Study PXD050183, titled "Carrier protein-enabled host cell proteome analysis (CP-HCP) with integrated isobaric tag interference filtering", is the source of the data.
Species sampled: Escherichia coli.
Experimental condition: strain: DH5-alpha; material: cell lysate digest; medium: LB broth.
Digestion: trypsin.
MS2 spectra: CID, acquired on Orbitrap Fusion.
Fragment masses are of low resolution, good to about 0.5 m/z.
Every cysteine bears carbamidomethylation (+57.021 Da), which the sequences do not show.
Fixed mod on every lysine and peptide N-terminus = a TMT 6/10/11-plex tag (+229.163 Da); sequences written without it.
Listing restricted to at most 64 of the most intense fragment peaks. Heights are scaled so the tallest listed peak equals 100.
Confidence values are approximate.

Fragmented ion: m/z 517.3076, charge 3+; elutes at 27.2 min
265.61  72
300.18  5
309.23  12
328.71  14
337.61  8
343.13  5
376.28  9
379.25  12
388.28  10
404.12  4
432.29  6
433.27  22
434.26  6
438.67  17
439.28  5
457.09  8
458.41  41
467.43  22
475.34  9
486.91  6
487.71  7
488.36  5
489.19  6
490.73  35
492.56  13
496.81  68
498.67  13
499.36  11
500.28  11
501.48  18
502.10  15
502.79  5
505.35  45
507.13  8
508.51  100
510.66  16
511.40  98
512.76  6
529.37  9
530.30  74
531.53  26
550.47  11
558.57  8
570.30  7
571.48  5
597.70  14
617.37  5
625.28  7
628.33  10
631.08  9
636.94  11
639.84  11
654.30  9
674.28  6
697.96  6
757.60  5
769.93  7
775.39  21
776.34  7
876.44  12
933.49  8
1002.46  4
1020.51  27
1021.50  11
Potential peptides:
- VAEVFTGSPGK, probability 0.99
Modifications: only the fixed ones; Molecular formula: C65[13C]8H118N14[15N]2O20; Calculated mass: 1548.8917 Da; Share of listed intensity explained: 34%; Bond coverage: 7 of 10; Species: Escherichia coli; Neutral mass: 1548.901 Da; Residues the ladder does not order: V1-E3, F5-T6
Fragment ions:
265.61  72 <none>
300.18  5 <none>
309.23  12 <y4++>
328.71  14 <y5-H2O++>
337.61  8 <y5++>
343.13  5 <none>
376.28  9 <y1>
379.25  12 <b5-H2O++ or y6-H2O++>
388.28  10 <y6++ or b5++>
404.12  4 <none>
432.29  6 <none>
433.27  22 <y2>
434.26  6 <y2 13C>
438.67  17 <b6++>
439.28  5 <none>
457.09  8 <none>
458.41  41 <b7-H2O++>
467.43  22 <b7++>
475.34  9 <none>
486.91  6 <none>
487.71  7 <none>
488.36  5 <none>
489.19  6 <none>
490.73  35 <none>
492.56  13 <none>
496.81  68 <none>
498.67  13 <none>
499.36  11 <none>
500.28  11 <none>
501.48  18 <none>
502.10  15 <none>
502.79  5 <none>
505.35  45 <none>
507.13  8 <none>
508.51  100 <none>
510.66  16 <b8++>
511.40  98 <none>
512.76  6 <none>
529.37  9 <b3>
530.30  74 <y3>
531.53  26 <none>
550.47  11 <b9-H2O++>
558.57  8 <none>
570.30  7 <none>
571.48  5 <none>
597.70  14 <none>
617.37  5 <y4>
625.28  7 <none>
628.33  10 <b4>
631.08  9 <none>
636.94  11 <none>
639.84  11 <none>
654.30  9 <none>
674.28  6 <y5>
697.96  6 <none>
757.60  5 <none>
769.93  7 <none>
775.39  21 <y6 or b5>
776.34  7 <none>
876.44  12 <b6>
933.49  8 <b7>
1002.46  4 <b8-H2O>
1020.51  27 <b8>
1021.50  11 <none>